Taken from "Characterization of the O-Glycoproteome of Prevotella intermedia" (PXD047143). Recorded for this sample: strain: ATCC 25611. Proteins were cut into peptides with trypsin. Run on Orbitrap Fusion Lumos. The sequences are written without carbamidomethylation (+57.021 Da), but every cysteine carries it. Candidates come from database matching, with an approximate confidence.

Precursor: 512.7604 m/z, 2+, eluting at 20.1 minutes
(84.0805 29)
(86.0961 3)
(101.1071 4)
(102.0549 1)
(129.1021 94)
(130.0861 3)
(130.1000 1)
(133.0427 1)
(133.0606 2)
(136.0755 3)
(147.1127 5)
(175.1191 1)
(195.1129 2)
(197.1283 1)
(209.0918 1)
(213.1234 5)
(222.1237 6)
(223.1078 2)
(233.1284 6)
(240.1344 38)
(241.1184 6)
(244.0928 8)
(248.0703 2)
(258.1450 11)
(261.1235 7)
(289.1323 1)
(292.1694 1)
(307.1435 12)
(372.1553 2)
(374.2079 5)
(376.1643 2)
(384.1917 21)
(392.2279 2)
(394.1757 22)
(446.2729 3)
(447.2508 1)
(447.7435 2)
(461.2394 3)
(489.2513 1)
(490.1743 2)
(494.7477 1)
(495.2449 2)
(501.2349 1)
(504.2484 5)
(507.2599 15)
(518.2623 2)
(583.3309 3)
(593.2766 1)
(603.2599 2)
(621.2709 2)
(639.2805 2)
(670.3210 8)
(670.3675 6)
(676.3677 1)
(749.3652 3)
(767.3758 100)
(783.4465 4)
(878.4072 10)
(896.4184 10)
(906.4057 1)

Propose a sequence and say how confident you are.
1. KEPYLSCK (confidence 0.99)

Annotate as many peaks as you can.
ion	m/z
immonium K-NH3	84.0805
immonium L/I	86.0961
a1	101.1071
immonium E	102.0549
y1-H2O	129.1021
y1-NH3	130.0861
immonium C(cam)	133.0427
immonium Y	136.0755
y1	147.1127
int(PY-CO)	233.1284
b2-H2O	240.1344
b2-NH3	241.1184
int(SC)	248.0703
b2	258.1450
int(PY)	261.1235
y2-H2O	289.1323
y2	307.1435
int(PYL)	374.2079
y3-H2O	376.1643
y6++	384.1917
y3	394.1757
int(PYLS)	461.2394
y4-H2O	489.2513
b4-NH3	501.2349
parent-NH3++	504.2484
y4	507.2599
b4	518.2623
int(PYLSC)	621.2709
y5	670.3210
y6-H2O	749.3652
y6	767.3758
b7	878.4072
y7	896.4184

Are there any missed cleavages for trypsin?
1 (after K1).

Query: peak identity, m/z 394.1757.
m/z: 394.1757 | Ion: y3 | Description: the last 3 residues (SCK), charge 1+